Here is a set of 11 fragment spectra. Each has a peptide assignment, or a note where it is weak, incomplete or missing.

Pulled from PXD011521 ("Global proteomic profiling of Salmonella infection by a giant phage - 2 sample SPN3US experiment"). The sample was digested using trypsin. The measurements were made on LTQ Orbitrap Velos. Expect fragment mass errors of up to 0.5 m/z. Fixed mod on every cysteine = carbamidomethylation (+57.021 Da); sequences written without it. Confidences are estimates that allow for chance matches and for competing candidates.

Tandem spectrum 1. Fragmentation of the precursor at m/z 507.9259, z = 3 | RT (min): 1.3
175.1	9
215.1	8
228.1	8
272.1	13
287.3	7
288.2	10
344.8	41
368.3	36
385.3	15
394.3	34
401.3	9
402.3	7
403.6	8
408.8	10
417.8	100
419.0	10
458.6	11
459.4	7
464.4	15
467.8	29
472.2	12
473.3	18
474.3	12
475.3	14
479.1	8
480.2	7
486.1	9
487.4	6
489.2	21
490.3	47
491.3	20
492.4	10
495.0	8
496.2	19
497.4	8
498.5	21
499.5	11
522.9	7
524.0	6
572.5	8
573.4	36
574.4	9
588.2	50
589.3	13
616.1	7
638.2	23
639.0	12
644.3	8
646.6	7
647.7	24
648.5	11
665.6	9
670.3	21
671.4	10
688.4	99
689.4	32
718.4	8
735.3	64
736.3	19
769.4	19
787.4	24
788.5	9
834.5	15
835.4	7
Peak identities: y1 175.1, b2 228.1, y5++ 287.3, y2 288.2, y6++ 344.8, b6++ 368.3, y7++ 394.3, y3 401.3, b7-H2O++ 408.8, b7++ 417.8, y8++ 467.8, b4-NH3 472.2, b8++ 475.3, b4 489.2, y5 573.4, y5 M+1 574.4, b5 588.2, b5 M+1 589.3, y6 688.4, y6 M+1 689.4, b6 735.3, b6 M+1 736.3, y7 787.4, y7 M+1 788.5, b7 834.5, b7 M+1 835.4
Shortlist:
#1 NLTCVFVDN(+0.98)GLLR, probable

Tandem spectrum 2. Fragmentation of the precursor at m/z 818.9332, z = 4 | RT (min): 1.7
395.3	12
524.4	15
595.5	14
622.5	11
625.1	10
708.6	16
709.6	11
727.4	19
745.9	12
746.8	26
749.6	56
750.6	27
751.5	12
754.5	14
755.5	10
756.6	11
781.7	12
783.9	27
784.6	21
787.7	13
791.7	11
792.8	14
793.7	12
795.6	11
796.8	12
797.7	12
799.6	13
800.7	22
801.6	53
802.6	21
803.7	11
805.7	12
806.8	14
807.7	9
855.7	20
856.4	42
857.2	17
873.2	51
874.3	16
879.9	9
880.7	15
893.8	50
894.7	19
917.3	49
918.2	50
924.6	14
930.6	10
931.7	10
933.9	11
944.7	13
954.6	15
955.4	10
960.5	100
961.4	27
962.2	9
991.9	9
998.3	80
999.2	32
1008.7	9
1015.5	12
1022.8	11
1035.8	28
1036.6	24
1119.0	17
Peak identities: b4 395.3, b5 524.4, b7 708.6, y7 749.6, y7 M+1 750.6, y16++ 873.2, y24+++ 893.8, y25+++ 917.3, b9 924.6, y26+++ 960.5, y27+++ 998.3, y18++ 1008.7
Shortlist:
#1 APILEALTDLGYE(+14.02)KPSPIQAECIPHLLGGR, uncertain
#2 APILEALTDLGYEKPSPIQAE(+14.02)CIPHLLGGR, outside chance
#3 APILEALTDLGYEK(+14.02)PSPIQAECIPHLLGGR, outside chance

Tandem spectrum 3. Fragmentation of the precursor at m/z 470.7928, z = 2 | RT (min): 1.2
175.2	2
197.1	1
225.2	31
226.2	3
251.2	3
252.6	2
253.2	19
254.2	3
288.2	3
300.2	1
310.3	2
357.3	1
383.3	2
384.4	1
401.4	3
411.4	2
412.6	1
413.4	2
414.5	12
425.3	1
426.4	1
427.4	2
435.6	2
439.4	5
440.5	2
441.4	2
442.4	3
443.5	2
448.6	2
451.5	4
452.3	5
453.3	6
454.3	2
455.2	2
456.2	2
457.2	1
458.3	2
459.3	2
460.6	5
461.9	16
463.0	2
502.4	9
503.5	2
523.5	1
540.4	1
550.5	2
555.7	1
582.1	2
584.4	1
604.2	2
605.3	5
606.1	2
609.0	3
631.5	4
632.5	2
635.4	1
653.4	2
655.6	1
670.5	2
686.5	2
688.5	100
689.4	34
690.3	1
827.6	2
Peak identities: none made
Shortlist: unidentified

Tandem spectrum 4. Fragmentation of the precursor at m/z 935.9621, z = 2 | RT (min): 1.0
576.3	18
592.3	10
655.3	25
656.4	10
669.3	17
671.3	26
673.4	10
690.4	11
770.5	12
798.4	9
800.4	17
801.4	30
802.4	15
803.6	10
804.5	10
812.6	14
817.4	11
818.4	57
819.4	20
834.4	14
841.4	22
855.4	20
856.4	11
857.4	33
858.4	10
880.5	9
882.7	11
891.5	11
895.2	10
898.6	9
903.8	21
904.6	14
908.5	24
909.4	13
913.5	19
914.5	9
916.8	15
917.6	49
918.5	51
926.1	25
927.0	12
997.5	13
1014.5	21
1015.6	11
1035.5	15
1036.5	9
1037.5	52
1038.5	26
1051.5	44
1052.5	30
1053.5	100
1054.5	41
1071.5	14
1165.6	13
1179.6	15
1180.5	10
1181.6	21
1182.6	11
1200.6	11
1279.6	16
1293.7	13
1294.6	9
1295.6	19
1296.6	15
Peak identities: none made
Shortlist: not identified

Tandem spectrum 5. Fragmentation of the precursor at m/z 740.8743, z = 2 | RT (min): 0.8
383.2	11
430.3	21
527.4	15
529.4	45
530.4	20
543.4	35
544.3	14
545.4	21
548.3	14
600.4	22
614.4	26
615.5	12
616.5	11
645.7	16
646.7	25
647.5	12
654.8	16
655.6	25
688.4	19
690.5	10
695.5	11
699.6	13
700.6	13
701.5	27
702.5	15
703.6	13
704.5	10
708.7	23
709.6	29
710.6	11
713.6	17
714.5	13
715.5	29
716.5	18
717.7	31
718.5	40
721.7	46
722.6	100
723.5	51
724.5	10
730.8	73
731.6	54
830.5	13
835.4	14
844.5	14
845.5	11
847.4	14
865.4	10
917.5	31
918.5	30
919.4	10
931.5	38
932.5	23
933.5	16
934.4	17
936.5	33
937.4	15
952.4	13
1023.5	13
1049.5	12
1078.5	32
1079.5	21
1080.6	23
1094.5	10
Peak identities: b4-H2O 383.2, y5-H2O 527.4, y5 545.4, b5 548.3, y7 717.7, b8-H2O 847.4, b8 865.4, b9 936.5, b9 M+1 937.4, b10 1049.5, y10 1080.6
Shortlist:
#1 VATEFSETAP(+15.99)ATLK, favoured

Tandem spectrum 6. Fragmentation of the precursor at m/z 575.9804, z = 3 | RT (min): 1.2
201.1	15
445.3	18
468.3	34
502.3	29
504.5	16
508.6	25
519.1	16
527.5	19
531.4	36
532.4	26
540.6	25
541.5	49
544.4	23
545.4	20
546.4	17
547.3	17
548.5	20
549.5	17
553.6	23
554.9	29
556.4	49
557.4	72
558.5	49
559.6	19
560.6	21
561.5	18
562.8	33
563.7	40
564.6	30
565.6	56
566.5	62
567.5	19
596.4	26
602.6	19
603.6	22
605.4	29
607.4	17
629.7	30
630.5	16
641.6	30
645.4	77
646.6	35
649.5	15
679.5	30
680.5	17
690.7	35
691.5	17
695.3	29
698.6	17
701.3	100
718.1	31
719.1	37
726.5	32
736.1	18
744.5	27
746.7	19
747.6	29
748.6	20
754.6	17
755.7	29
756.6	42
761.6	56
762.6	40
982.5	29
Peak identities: y4 445.3, b5 468.3, b11++ 541.5, y10++ 565.6, b7 596.4, y12++ 629.7, b13++ 641.6, y6 645.4, y13++ 679.5, b14++ 690.7, b15++ 726.5, y14++ 736.1, y7 744.5, b10 982.5
Shortlist:
#1 VGVIVGAEQ(+0.98)QVAEVAQK, uncertain
#2 VGVIVGAEQQ(+0.98)VAEVAQK, outside chance

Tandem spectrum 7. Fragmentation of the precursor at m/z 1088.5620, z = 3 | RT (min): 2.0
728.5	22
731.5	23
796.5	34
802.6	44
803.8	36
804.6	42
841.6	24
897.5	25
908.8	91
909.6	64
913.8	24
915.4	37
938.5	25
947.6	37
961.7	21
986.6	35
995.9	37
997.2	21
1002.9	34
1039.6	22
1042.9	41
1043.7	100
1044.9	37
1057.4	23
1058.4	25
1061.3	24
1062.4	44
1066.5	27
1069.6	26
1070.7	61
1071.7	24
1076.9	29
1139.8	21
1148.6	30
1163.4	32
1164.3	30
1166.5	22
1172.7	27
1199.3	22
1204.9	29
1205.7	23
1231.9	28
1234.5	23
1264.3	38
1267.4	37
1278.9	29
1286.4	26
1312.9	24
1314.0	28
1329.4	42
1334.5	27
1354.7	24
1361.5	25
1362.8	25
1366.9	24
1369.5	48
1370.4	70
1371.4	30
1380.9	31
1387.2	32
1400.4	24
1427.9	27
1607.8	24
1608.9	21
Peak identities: y6 731.5, b8 796.5, y7 802.6, y8-H2O 897.5, y8 915.4, b10 938.5, y9 986.6, b11 or y10-H2O 1039.6, y10 1057.4, y19++ 1062.4, b22++ 1139.8, y11 1172.7, y22++ 1199.3, b24++ 1231.9, b25++ 1267.4, y26++ 1370.4, b27++ 1380.9
Shortlist:
#1 AQPDLAEAAATTT(+27.99)ENPLQKIDAALAQVDTLR, uncertain
#2 AQPDLAEAAATTTENPLQK(+27.99)IDAALAQVDTLR, outside chance
#3 AQPDLAEAAATT(+27.99)TENPLQKIDAALAQVDTLR, outside chance
#4 AQPDLAEAAAT(+27.99)TTENPLQKIDAALAQVDTLR, outside chance

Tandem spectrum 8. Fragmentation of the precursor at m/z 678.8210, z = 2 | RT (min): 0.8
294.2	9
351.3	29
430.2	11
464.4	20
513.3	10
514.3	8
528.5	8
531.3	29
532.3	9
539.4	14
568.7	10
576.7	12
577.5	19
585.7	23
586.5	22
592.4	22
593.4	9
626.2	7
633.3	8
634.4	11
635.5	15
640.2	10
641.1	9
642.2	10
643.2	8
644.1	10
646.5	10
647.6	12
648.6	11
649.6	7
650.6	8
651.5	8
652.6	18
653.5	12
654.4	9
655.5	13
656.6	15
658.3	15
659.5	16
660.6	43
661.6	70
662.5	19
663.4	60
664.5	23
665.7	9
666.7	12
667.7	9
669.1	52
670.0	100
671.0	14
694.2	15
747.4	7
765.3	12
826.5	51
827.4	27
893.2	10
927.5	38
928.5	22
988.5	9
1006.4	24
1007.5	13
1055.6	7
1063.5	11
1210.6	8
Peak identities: y2 294.2, y3 351.3, b4 430.2, y4 464.4, b5-H2O 513.3, y9++ 528.5, b5 531.3, b5 M+1 532.3, y5 592.4, y5 M+1 593.4, y6 663.4, y6 M+1 664.5, p-H2O++ 670.0, b6 694.2, b7-H2O 747.4, b7 765.3, y7 826.5, y7 M+1 827.4, y8 927.5, y8 M+1 928.5, b9-H2O 988.5, b9 1006.4, b9 M+1 1007.5, y9 1055.6, b10 1063.5, b11 1210.6
Shortlist:
#1 N(+0.98)ADQTYAQIGFK, secure

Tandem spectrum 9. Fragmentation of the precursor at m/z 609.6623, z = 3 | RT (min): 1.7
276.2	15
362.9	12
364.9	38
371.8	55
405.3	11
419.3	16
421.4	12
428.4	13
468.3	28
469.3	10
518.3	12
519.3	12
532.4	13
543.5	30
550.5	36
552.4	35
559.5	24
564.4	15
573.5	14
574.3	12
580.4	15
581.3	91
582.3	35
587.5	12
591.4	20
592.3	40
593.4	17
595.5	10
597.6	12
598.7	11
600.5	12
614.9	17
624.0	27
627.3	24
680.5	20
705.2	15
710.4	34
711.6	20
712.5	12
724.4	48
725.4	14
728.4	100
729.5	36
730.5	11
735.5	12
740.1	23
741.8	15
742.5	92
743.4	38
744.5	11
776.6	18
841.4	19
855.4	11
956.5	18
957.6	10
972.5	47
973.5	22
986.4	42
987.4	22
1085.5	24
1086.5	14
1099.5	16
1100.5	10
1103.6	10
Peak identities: y2 276.2, y6++ 364.9, y3 405.3, y7++ 421.4, b5 468.3, b5 M+1 469.3, y4 518.3, b10++ 550.5, y9++ 552.4, b6 581.3, b6 M+1 582.3, y10++ 624.0, y11++ 680.5, b7 724.4, b7 M+1 725.4, y6 728.4, y6 M+1 729.5, b14++ 776.6, y7 or b15++ 841.4, y8 956.5, y8 M+1 957.6, b9 986.4, b9 M+1 987.4, b10 1099.5, b10 M+1 1100.5, y9 1103.6
Shortlist:
#1 VGDPVIE(+14.02)FDLPLLEEK, probable

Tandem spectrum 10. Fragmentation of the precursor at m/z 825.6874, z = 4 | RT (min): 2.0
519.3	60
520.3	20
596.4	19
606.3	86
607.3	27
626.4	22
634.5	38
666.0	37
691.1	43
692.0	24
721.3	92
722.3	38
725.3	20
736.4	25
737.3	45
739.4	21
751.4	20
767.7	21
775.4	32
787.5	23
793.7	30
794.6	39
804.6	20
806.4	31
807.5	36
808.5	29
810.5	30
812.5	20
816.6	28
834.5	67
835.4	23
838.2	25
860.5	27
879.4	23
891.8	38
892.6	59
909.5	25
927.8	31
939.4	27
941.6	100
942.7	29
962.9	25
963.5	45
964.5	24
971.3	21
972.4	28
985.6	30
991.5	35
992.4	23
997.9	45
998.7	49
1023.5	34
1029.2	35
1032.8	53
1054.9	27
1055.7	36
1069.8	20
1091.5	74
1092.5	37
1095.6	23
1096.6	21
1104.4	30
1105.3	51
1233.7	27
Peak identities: y5 519.3, y5 M+1 520.3, y6 606.3, y6 M+1 607.3, b6 626.4, y7 721.3, y7 M+1 722.3, b7 739.4, b8 810.5, y8 834.5, y8 M+1 835.4, b17++ or y25+++ 891.8, y17++ 892.6, b9 939.4, b18++ 941.6, y9 963.5, y9 M+1 964.5, y27+++ 972.4, y28+++ 991.5, b19++ 997.9, b20++ 1054.9, y10 1091.5, y10 M+1 1092.5, b11 1095.6
Shortlist:
#1 DVIGQLLAEGVHWPAPVVINVQEIDSPFAGK selected as M+1, probable

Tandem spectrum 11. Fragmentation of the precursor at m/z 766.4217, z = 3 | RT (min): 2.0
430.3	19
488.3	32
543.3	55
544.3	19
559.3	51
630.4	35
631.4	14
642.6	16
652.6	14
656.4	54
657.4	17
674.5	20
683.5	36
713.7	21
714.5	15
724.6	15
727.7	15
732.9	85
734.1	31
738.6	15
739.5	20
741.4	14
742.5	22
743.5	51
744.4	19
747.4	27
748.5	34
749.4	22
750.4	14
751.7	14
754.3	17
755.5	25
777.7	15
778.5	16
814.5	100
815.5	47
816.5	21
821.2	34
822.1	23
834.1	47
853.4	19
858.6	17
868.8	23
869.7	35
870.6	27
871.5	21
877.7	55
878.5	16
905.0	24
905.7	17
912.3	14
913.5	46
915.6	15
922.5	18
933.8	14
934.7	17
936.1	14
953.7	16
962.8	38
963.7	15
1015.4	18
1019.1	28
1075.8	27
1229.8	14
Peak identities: b5 543.3, b5 M+1 544.3, b11-H2O++ 559.3, y6 630.4, y6 M+1 631.4, y7 743.5, y7 M+1 744.4, b15++ 777.7, b16++ 834.1, y17++ or b17++ 877.7, b19-H2O++ 953.7, b19++ 962.8, b20++ 1019.1, b21++ 1075.8
Shortlist:
#1 ILQGMPGTAHELM(+15.99)GTLSAVLLK selected as M+1, outside chance
#2 DRGHTVIIVTHDPLIAALAER, outside chance
#3 ILQGMP(+15.99)GTAHELMGTLSAVLLK selected as M+1, outside chance
#4 ILQGM(+15.99)PGTAHELMGTLSAVLLK selected as M+1, outside chance